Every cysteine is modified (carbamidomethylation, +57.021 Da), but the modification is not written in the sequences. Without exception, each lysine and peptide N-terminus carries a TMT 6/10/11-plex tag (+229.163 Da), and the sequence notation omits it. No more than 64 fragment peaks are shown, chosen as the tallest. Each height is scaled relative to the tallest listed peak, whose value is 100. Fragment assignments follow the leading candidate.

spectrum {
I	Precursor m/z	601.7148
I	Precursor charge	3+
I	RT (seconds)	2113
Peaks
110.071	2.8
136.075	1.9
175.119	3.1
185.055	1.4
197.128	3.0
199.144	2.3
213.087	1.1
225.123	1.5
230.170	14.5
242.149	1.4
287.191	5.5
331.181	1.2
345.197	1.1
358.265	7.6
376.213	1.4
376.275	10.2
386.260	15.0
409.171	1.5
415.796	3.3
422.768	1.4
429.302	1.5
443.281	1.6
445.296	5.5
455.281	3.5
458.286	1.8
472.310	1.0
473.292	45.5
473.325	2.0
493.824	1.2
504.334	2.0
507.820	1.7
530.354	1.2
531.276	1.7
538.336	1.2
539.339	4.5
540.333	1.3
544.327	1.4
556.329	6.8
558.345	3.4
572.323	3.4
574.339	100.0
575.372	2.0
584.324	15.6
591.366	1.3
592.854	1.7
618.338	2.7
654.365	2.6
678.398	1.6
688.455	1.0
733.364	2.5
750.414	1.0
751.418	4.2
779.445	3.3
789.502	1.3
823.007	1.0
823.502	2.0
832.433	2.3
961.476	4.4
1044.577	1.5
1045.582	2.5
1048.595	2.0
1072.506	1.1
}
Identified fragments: 376.275 y1 +K; 504.334 y2 +Q; 575.372 y3 +A; 688.455 y4 +L; 789.502 y5 +T; 422.768 b3++ +KEQ; 458.286 b4++ +A; 507.820 b5++ +V; 558.345 b6++ +T; 358.265 y1-H2O; 230.170 cleaved tag
Top candidate: KEQAVTLAQK (prob. 90%)
Calculated monoisotopic mass: 1802.1234 Da
Backbone bonds with an ion: 7 of 9
Observed mass: 1802.123 Da
Order not shown by the fragments: K1-Q3

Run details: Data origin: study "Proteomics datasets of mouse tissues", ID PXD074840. The sample was sourced from Mus musculus. The sample: strain: C57BL/6N; sex: male and female mixed in TMT set. The peptides come from proteins digested with trypsin. Recorded with HCD fragmentation (instrument: Orbitrap Exploris 240).